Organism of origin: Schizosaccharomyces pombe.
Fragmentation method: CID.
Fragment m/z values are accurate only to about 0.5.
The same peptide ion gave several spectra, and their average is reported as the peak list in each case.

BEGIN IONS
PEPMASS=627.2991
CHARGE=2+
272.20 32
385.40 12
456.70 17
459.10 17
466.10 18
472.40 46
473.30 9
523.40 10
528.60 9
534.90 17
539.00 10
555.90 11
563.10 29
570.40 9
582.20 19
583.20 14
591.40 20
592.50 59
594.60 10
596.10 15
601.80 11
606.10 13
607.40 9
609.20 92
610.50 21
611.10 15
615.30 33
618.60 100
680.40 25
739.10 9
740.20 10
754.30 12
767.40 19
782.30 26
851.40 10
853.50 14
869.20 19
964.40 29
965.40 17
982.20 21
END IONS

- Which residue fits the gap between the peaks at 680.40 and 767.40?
  For a gap of 87.00, the match is serine (S), with residue mass 87.03.

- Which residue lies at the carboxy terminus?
  Arginine, symbol R.

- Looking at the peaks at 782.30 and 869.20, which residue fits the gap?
  Observed difference: 86.90. Matching residue: serine (S). Residue mass: 87.03.

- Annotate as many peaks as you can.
  - 272.20: y2 +PR
- 385.40: y3 +I
- 472.40: y4 +S
- 609.20: y5 +H
- 680.40: y6 +A
- 767.40: y7 +S
- 523.40: y9++ +DY
- 782.30: b7
- 869.20: b8 +S
- 591.40: y5-H2O
- 851.40: b8-H2O
- 964.40: b9-H2O
- 459.10: a4
- 618.60: p-H2O++
- 473.30: y4 iso1

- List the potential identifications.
  Q[Gln->pyro-Glu]PDYSAHSIPR
Confidence: secure, 99%
Next best: nothing close

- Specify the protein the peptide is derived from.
  Transcriptional activator protein rdp1 (rdp1, O13862), residues 326 to 336.